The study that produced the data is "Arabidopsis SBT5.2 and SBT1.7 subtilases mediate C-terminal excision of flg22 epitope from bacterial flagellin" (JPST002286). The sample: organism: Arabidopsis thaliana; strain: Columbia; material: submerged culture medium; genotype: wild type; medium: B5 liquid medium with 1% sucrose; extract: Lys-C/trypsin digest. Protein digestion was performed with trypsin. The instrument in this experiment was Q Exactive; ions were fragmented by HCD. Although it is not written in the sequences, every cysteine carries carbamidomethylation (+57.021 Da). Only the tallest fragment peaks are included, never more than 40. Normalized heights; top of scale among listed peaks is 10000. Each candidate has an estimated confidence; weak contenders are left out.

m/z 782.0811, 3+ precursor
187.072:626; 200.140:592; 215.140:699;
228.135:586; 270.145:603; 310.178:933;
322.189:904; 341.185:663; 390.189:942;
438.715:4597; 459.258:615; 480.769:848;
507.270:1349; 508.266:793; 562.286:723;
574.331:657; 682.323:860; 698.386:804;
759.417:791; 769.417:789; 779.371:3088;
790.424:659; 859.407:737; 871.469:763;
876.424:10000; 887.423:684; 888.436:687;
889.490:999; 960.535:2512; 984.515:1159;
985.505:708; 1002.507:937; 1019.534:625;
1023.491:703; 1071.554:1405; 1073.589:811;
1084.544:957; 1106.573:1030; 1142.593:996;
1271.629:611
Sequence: AVAHQPVSVAIEASSQAFQLYK (firm)
Molecular formula: C106H166N28O32 | Calculated monoisotopic mass: 2343.2223 Da | Precursor mass error: -0.4 ppm | Matched intensity: 29% | Neutral mass: 2343.221 Da | Order not shown by the fragments: A1-Q5, P6-S8, S15-Q16, F18-L20, Y21-K22
Labelled peaks:
187.072:626 [unassigned]; 200.140:592 [unassigned]; 215.140:699 [unassigned];
228.135:586 [unassigned]; 270.145:603 [unassigned]; 310.178:933 [y2];
322.189:904 [unassigned]; 341.185:663 [y5-NH3++]; 390.189:942 [unassigned];
438.715:4597 [unassigned]; 459.258:615 [unassigned]; 480.769:848 [b10++];
507.270:1349 [b5]; 508.266:793 [unassigned]; 562.286:723 [unassigned];
574.331:657 [unassigned]; 682.323:860 [unassigned]; 698.386:804 [y5];
759.417:791 [unassigned]; 769.417:789 [y6]; 779.371:3088 [unassigned];
790.424:659 [b8]; 859.407:737 [unassigned]; 871.469:763 [b9-H2O];
876.424:10000 [unassigned]; 887.423:684 [unassigned]; 888.436:687 [unassigned];
889.490:999 [b9]; 960.535:2512 [b10]; 984.515:1159 [y8];
985.505:708 [unassigned]; 1002.507:937 [unassigned]; 1019.534:625 [unassigned];
1023.491:703 [unassigned]; 1071.554:1405 [y9]; 1073.589:811 [unassigned];
1084.544:957 [unassigned]; 1106.573:1030 [unassigned]; 1142.593:996 [y10];
1271.629:611 [y11]
Further peaks fit a co-eluting peptide: VSTAIDM[Oxidation]TLIGNSFPPSSGEFR/3 at m/z 781.38, with y2 322.19, y6 682.32, y7 779.37, y8 876.42, y9 1023.49